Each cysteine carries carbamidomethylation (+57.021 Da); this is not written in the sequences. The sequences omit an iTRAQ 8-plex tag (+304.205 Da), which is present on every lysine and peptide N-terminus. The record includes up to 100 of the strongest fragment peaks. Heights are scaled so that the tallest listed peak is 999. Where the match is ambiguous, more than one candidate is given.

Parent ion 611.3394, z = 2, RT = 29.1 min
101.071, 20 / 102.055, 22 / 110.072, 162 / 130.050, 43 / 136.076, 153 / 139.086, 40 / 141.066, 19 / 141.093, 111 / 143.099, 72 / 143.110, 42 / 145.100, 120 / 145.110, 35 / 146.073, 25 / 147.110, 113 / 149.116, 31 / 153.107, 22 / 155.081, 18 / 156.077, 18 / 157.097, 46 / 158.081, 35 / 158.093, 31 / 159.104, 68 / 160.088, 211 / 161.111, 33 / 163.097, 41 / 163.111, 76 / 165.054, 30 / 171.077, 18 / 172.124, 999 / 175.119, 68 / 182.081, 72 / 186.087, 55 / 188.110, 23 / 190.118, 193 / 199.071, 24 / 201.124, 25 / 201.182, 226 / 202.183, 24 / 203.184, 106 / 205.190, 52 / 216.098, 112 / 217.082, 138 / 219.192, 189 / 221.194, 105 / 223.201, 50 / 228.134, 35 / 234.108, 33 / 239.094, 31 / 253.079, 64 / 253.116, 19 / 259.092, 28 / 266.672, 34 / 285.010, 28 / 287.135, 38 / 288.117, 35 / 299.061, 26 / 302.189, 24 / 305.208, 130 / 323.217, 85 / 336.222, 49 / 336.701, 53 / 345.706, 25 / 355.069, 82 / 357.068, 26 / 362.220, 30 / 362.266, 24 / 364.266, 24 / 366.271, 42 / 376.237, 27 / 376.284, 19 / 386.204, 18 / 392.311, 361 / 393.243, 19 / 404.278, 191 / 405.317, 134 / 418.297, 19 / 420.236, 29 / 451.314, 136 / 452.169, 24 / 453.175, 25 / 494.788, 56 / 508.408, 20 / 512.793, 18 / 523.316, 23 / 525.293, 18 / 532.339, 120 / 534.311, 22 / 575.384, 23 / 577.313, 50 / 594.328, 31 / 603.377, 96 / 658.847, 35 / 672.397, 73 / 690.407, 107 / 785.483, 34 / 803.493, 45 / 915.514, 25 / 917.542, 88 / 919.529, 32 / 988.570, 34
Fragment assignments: 234.108 y2 +NT | 404.278 b1 +V | 532.339 b2 +Q | 603.377 b3 +A | 690.407 b4 +S | 803.493 b5 +L | 917.542 b6 +N | 988.570 b7 +A | 102.055 y1-H2O | 216.098 y2-H2O | 217.082 y2-NH3 | 287.135 y3-H2O | 288.117 y3-NH3 | 672.397 b4-H2O | 785.483 b5-H2O | 376.284 a1 | 575.384 a3 | 101.071 imm. Q
Putative peptide: VQASLNANT (almost certain, 99%)
Modified residues: only the fixed ones | Formula: C44[13C]7H88N15[15N]O18 | Calculated mass: 1220.6668 Da | Intensity explained: 17% | Bonds covered: 7 of 8 | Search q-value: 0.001 | Source protein: Transcription factor BTF3 (C7M84_019197, A0A3R7LS46) | Taxon: Penaeus vannamei | Residues the ladder does not order: N8-T9

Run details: The specimen is from Penaeus vannamei. Sample details: material: hepatopancreas; treatment: white spot syndrome virus infection; time: 12 h post infection. The proteins were cleaved with trypsin. Analysis was carried out on Q Exactive HF.